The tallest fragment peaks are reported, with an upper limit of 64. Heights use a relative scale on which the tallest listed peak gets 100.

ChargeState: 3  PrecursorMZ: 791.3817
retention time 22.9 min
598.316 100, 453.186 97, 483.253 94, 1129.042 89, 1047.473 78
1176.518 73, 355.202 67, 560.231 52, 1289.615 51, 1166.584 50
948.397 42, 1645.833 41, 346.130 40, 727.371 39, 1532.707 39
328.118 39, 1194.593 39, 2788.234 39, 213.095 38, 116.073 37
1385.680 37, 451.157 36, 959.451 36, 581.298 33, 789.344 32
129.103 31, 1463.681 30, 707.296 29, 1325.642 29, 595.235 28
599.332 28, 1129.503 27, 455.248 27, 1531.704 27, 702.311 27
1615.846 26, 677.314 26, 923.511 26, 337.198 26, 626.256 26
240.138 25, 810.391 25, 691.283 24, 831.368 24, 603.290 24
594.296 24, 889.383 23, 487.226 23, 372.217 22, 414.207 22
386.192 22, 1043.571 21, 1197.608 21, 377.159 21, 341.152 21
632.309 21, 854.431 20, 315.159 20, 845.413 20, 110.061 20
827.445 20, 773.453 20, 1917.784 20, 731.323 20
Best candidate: DTEVDMKEVELNELEPEKQP
Conf.: 0.99
Next best: -
Molecular formula: C100H162N24O40S
Calculated monoisotopic mass: 2371.1101 Da
Precursor mass error: +5.6 ppm
Intensity explained: 42%
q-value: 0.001
From protein: Amino acid transporter heavy chain SLC3A2 (SLC3A2, P08195)
Residues whose order the peaks leave open: D1-E3, V4-D5, M6-E8, P16-E17, K18-Q19
Annotated peaks: y1 116.073; b3-H2O 328.118; b3 346.130; y3-NH3 355.202; y3 372.217; y4-H2O 483.253; b5 560.231; y5-NH3 581.298; y5 598.316; b12^2 702.311; y6 727.371; b8 948.397; b9 1047.473; b19^2 1129.042; b10 1176.518; b11 1289.615; y11 1325.642; b13 1532.707

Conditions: Origin (species): Homo sapiens. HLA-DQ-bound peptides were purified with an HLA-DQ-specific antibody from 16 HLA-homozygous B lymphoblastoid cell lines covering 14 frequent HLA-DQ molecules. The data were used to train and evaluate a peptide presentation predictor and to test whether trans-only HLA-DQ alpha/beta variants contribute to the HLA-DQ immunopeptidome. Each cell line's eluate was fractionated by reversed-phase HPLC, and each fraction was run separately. Sample conditions: run type: fraction series; strain: IHW09023; material: HLA-homozygous B lymphoblastoid cells; medium: RPMI with 15% fetal bovine serum and sodium pyruvate; extract: HLA-DQ-bound peptides (SPVL3 antibody affinity eluate); fraction: RP-HPLC fraction 21. Protease: none. MS used: TripleTOF 5600.